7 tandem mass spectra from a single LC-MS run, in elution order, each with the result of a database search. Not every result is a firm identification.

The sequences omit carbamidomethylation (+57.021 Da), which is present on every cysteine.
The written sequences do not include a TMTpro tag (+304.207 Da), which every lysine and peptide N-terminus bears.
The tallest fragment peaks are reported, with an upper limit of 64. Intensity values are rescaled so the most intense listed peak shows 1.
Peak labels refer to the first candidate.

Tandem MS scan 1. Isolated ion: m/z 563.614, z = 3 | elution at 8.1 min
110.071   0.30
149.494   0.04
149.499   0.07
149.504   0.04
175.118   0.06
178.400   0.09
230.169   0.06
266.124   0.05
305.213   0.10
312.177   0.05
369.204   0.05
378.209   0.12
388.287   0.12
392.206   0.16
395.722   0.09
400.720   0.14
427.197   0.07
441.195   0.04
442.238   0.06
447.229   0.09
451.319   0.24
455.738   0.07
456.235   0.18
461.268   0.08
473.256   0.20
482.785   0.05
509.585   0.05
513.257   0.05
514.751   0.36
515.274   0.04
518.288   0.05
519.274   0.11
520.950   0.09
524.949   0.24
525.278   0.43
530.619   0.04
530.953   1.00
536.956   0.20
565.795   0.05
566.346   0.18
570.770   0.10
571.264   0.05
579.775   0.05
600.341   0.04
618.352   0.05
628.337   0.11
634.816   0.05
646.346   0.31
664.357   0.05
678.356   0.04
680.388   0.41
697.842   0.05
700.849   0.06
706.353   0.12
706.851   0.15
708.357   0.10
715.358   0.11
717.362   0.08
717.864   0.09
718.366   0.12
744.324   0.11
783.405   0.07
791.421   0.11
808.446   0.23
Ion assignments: y1 +K (451.319), y2 +D (566.346), y3 +N (680.388), y4 +Q (808.446), y5^2 +H (473.256), y7^2 +GQ (565.795), b4 (744.324), b5^2 +H (441.195), y4-NH3 (791.421), y4-H2O^2 (395.722), b2-H3PO4 (461.268), b3-H3PO4 (518.288), b4-H3PO4 (646.346), b5-H3PO4 (783.405), b5-H3PO4^2 (392.206), b6-H3PO4^2 (456.235), b7-H3PO4^2 (513.257), b8-H3PO4^2 (570.770), precursor-H3PO4^3 (530.953), int(QH) (266.124), immonium H (110.071), cleaved tag (305.213)
Peptide: S(ph)SGQHQNDK (0.70) / SS(ph)GQHQNDK (0.30)
The peaks do not settle the modification site.
Protein: Basigin (BSG, P35613); Position in protein: 367-375

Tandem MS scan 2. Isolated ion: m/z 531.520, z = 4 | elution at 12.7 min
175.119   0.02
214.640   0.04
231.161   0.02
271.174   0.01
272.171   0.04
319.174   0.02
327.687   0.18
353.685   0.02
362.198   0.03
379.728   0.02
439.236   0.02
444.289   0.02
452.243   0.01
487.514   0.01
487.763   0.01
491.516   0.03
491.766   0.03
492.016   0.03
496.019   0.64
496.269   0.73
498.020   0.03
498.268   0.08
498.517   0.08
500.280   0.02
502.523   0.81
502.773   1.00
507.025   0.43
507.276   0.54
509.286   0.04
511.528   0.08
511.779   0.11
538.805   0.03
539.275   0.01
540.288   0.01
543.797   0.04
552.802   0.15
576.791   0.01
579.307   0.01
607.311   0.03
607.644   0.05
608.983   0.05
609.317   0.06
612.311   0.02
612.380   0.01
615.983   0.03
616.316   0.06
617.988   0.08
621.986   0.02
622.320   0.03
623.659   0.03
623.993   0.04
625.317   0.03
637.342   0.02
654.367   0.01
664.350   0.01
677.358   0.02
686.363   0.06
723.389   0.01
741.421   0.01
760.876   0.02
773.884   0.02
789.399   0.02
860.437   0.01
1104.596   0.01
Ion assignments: y1 +R (175.119), y2 +P (272.171), y3^2 +R (214.640), y5 +PE (654.367), y5^2 (327.687), b1^2 +R (231.161), b4^2 +PAE (379.728), b7^2 +ATS (509.286), b8 +S (1104.596), b8^2 (552.802), y4-NH3 (540.288), y5-NH3 (637.342), y5-NH3^2 (319.174), y6-H3PO4 (723.389), y6-H3PO4^2 (362.198), b2-NH3^2 (271.174), b3-NH3 (612.380), b4-NH3 (741.421), b7-H2O^2 (500.280), b8-H2O^2 (543.797), b11-H3PO4^2 (686.363), precursor-H3PO4^4 (507.025), precursor-H3PO4^4 isotope (507.276)
Peptide: RPAEATSSPTS(ph)PERPR (0.98)
Mods: phosphorylation on S11; Intensity explained: 28%; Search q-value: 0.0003; Protein: Multiple myeloma tumor-associated protein 2 (MMTAG2, Q9BU76); Position in protein: 210-225

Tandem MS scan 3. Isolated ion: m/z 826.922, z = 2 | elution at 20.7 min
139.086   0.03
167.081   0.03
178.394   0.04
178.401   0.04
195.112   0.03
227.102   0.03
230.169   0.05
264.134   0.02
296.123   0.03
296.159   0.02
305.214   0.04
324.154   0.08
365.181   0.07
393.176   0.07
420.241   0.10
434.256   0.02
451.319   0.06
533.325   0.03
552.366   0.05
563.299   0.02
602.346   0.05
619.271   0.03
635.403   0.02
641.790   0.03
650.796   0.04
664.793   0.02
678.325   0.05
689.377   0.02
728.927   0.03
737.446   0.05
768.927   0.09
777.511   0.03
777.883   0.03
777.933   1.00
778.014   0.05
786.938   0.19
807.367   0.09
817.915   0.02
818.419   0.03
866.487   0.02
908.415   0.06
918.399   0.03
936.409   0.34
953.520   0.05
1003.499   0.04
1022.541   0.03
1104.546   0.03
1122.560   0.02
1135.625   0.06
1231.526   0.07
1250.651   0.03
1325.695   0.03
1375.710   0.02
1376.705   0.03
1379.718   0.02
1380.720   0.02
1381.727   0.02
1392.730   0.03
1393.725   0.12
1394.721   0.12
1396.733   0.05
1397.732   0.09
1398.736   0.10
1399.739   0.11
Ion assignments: y1 +K (451.319), y2 +T (552.366), y4 +GQ (737.446), y5 +E (866.487), y6 +S (953.520), b1 +D (420.241), b2 +L (533.325), y7-H3PO4 (1022.541), y8-H3PO4 (1135.625), b3-H3PO4 (602.346), b4-H3PO4 (689.377), b7-H3PO4 (1003.499), b8-H3PO4 (1104.546), precursor-H3PO4^2 (777.933), precursor-H2O^2 (817.915), cleaved tag (305.214), precursor-H2O^2 isotope (818.419)
Peptide: DLS(ph)SEGQTK (0.98)
Mods: phosphorylation on S3; Intensity explained: 39%; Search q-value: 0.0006; Protein: Centromere protein Q (CENPQ, Q7L2Z9); Position in protein: 48-56

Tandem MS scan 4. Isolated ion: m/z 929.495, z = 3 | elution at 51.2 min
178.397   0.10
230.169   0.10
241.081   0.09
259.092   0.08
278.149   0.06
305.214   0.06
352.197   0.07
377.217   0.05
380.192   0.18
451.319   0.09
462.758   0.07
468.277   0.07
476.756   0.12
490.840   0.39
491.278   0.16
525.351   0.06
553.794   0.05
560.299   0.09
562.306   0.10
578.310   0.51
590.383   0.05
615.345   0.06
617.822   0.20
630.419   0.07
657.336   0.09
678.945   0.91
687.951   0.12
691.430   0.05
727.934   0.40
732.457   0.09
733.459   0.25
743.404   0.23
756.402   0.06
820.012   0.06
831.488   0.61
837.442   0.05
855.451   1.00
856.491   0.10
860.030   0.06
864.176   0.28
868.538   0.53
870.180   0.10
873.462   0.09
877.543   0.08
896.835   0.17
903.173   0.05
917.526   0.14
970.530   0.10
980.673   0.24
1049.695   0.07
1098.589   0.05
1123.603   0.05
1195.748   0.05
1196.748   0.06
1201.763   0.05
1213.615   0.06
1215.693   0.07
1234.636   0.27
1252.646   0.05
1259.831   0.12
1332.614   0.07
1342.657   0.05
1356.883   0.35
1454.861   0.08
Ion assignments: y1 +K (451.319), y3 +PK (980.673), y3^2 (490.840), y7 (1454.861), y7^2 (727.934), y11^2 (917.526), b2 +GE (491.278), b3 +S (578.310), b10 (1332.614), y4-H3PO4 (1049.695), y4-H3PO4^2 (525.351), y6-H3PO4 (1259.831), y6-H3PO4^2 (630.419), y7-H3PO4 (1356.883), y7-H3PO4^2 (678.945), y10-H3PO4^2 (820.012), y11-H3PO4^2 (868.538), b3-H2O (560.299), b6-H3PO4 (855.451), b10-H3PO4 (1234.636), precursor-H3PO4^3 (896.835), int(PPGQ) (380.192), cleaved tag (305.214)
Peptide: GESPPT(ph)PPGQPPIS(ph)PKK (0.98)
Mods: phosphorylation on T6 and phosphorylation on S14; Intensity explained: 59%; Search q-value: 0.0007; Protein: Phosphatidylinositol 3,4,5-trisphosphate 5-phosphatase 1 (INPP5D, Q92835); Position in protein: 958-974

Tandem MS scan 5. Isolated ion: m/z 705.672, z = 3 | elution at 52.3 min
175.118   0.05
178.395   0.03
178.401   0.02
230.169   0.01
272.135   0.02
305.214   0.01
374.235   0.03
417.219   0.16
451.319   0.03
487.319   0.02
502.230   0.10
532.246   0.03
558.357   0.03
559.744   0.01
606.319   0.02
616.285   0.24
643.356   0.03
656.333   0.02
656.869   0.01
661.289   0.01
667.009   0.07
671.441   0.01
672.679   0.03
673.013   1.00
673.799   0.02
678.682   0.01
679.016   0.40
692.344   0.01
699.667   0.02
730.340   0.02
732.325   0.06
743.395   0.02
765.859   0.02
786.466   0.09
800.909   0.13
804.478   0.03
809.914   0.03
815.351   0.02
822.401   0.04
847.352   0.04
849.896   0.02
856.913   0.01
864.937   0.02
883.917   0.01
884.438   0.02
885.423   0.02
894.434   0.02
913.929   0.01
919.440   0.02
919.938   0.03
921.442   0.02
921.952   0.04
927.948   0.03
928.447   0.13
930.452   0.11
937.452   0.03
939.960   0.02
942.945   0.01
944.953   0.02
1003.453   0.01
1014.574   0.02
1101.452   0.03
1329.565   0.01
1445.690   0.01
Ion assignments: y1 +R (175.118), y3 +QN (417.219), y4 +D (532.246), y5 +E (661.289), y6 +A (732.325), y7 +D (847.352), y8 +R (1003.453), y8^2 (502.230), y9^2 +D (559.744), y10^2 +I (616.285), y11^2 +D (673.799), y12^2 +L (730.340), y13^2 +A (765.859), y14^2 +L (822.401), b3 +S(ph)LA (656.333), b5 +LD (884.438), b9^2 (692.344), b12^2 +AED (849.896), b13^2 +Q (913.929), y2-NH3 (272.135), y9-NH3 (1101.452), y11-NH3 (1329.565), b2-H3PO4 (487.319), b3-H3PO4 (558.357), b4-H3PO4 (671.441), b5-H3PO4 (786.466), b7-H3PO4 (1014.574), b9-H3PO4^2 (643.356), b11-H3PO4^2 (743.395), b12-H3PO4^2 (800.909), b13-H3PO4^2 (864.937), b14-H3PO4^2 (921.952), precursor-H3PO4^3 (673.013), precursor-H2O^3 (699.667), cleaved tag (305.214)
Peptide: S(ph)LALDIDRDAEDQNR (0.99)
Mods: phosphorylation on S1; Intensity explained: 67%; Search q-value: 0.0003; Protein: BET1-like protein (BET1L, Q9NYM9); Position in protein: 37-51

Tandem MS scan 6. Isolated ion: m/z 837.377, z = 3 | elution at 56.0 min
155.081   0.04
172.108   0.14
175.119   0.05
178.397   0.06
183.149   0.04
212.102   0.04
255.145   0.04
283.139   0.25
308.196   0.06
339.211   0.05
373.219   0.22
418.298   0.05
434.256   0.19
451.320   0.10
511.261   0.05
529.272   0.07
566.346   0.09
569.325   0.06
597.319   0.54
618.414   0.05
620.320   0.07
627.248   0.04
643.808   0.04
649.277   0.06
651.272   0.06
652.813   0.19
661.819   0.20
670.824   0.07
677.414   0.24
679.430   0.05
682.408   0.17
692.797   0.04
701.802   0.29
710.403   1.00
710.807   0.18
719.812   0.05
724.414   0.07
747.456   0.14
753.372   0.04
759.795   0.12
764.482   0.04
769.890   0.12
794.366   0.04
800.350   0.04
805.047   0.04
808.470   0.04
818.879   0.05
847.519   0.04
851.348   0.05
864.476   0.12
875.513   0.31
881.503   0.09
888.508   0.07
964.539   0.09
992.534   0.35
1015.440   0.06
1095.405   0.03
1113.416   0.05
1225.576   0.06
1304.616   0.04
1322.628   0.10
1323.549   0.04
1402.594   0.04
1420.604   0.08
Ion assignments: y1 +R (175.119), y3 +PT (373.219), y5 +SS(ph) (627.248), y13^2 (759.795), b1 +E (434.256), b2 +Y (597.319), b3 +I (710.403), b5 +PG (864.476), b6 +Q (992.534), y5-H3PO4 (529.272), y10-H3PO4 (1113.416), y12-H3PO4 (1323.549), y13-H3PO4 (1420.604), y13-H3PO4^2 (710.807), a2 (569.325), a3 (682.408), a6 (964.539), int(PG) (155.081), int(PGQ) (283.139), int(PPL) (308.196)
Peptide: EYIPGQPPLSQSS(ph)DSS(ph)PTR (0.35) / EYIPGQPPLSQS(ph)SDSS(ph)PTR (0.30) / EYIPGQPPLS(ph)QSSDSS(ph)PTR (0.10) / EYIPGQPPLSQSS(ph)DS(ph)SPTR (0.10)
The peaks do not settle the modification site.
Protein: Bifunctional glutamate/proline--tRNA ligase (EPRS1, P07814); Position in protein: 871-889

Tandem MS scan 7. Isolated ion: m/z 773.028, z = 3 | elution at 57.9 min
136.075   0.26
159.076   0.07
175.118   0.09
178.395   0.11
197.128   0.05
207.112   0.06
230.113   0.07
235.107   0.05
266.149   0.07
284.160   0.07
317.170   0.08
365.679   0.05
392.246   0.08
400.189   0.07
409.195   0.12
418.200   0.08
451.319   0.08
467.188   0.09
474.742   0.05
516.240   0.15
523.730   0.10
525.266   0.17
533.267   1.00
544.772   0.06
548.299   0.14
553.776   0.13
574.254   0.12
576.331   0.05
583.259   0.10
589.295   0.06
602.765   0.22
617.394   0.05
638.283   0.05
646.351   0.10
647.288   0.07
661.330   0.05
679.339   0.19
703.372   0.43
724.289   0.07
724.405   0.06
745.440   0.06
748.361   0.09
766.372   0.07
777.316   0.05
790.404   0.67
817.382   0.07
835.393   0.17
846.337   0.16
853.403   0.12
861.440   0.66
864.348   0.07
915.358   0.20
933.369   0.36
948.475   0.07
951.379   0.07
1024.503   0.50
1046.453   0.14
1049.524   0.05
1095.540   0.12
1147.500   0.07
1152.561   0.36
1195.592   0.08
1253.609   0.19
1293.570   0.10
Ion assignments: y1 +R (175.118), y5 (533.267), y6 +I (646.351), y7 +G (703.372), y8 +S (790.404), y9 +A (861.440), y10 +Y (1024.503), y11 +A (1095.540), y12 +G (1152.561), y13 +T (1253.609), b1 +S (392.246), b4 +S(ph)SM (777.316), b5 +S (864.348), b6 +S (951.379), b10 (1293.570), y4-H2O (418.200), y5-NH3 (516.240), b3-H3PO4 (548.299), b4-H3PO4 (679.339), b5-H3PO4 (766.372), b5-H2O (846.337), b6-H3PO4 (853.403), b6-H2O (933.369), b7-H2O (1046.453), b8-H2O (1147.500), b10-H3PO4 (1195.592), int(TG) (159.076), int(AY-CO) (207.112), int(TGA) (230.113), int(AY) (235.107), immonium Y (136.075)
Peptide: SS(ph)SMSSLTGAYASGIPSSSR (0.55) / SSS(ph)MSSLTGAYASGIPSSSR (0.40)
The peaks do not settle the modification site.
Protein: Nuclear envelope pore membrane protein POM 121 (POM121, Q96HA1); Position in protein: 391-410

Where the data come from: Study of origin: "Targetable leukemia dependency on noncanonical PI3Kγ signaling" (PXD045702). Material from Homo sapiens was analysed. Sample details: extract: phosphopeptide enrichment (Fe-NTA). Digestion of the proteins employed trypsin. Which instrument and fragmentation? Orbitrap Fusion Lumos and HCD.